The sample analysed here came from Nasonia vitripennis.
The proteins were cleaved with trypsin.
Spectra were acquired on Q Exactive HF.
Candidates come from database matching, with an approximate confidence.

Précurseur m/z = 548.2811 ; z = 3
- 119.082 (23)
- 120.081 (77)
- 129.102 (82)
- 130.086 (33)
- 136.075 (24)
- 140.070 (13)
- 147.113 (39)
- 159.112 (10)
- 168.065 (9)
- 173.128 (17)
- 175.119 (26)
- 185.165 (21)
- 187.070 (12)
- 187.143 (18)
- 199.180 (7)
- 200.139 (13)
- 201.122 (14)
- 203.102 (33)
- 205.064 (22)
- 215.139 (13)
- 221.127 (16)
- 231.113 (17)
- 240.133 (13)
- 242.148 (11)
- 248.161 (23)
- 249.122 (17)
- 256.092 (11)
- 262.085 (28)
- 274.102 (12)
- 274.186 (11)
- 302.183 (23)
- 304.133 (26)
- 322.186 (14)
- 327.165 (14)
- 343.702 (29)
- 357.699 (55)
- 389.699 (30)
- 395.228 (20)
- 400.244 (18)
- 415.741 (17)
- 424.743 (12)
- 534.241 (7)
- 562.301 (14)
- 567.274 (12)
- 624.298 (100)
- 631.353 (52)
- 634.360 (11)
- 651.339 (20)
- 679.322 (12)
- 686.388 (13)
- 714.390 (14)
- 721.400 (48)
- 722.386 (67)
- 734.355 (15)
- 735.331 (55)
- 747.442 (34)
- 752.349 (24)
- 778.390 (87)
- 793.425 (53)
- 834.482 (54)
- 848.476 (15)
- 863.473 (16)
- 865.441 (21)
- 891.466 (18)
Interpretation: VIRDFM[Oxidation]IQGGDFTK [firm]
Formula: C73H115N19O22S
Calculated monoisotopic mass: 1641.8185 Da
Mass error: +1.8 ppm
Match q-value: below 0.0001
Observed mass: 1641.821 Da
Residues the ladder does not order: V1-F5, G10-D11
Peak annotations:
120.081,imm(F)
129.102,y1-H2O
130.086,y1-NH3
147.113,y1
185.165,a2
248.161,y2
389.699,b6^2+
395.228,y3
567.274,y5
624.298,y6
631.353,b5
714.390,b6-CH4SO
735.331,y7-NH3
752.349,y7
778.390,b6
863.473,a7
865.441,y8
891.466,b7